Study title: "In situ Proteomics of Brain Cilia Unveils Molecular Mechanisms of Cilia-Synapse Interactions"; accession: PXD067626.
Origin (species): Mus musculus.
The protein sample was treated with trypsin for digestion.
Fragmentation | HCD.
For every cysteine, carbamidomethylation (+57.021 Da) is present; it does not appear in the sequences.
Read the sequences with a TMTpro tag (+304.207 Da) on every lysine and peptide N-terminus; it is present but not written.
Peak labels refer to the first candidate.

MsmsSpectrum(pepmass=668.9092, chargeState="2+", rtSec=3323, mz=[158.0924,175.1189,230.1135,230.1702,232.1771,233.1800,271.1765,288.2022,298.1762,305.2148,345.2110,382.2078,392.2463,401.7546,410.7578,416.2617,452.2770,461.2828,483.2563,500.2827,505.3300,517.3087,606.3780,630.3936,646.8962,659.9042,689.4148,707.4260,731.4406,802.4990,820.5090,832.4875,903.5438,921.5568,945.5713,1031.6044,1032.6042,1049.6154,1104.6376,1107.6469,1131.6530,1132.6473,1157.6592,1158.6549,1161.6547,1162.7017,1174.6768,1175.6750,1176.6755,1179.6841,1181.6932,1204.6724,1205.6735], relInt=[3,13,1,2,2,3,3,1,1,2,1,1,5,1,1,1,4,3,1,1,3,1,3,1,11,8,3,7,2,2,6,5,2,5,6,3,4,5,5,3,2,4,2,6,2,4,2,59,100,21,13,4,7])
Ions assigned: 175.1189 y1 | 288.2022 y2 | 416.2617 y3 | 517.3087 y4 | 630.3936 y5 | 731.4406 y6 | 832.4875 y7 | 945.5713 y8 | 392.2463 b1 | 505.3300 b2 | 606.3780 b3 | 707.4260 b4 | 820.5090 b5 | 921.5568 b6 | 1049.6154 b7 | 1162.7017 b8 | 158.0924 y1-NH3 | 271.1765 y2-NH3 | 500.2827 y4-NH3 | 689.4148 b4-H2O | 802.4990 b5-H2O | 903.5438 b6-H2O | 1031.6044 b7-H2O | 659.9042 precursor-H2O^2 | 305.2148 cleaved tag
Shortlist: {"SLTTLTQIR": 0.99}
Modified residues: only the fixed ones
Theoretical neutral mass: 1335.8047 Da
Precursor mass error: -0.6 ppm
Cleavages seen: 8 of 8
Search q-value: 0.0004
Organism: Mus musculus
Specificity: one end was not made by the enzyme
Order taken from the database: none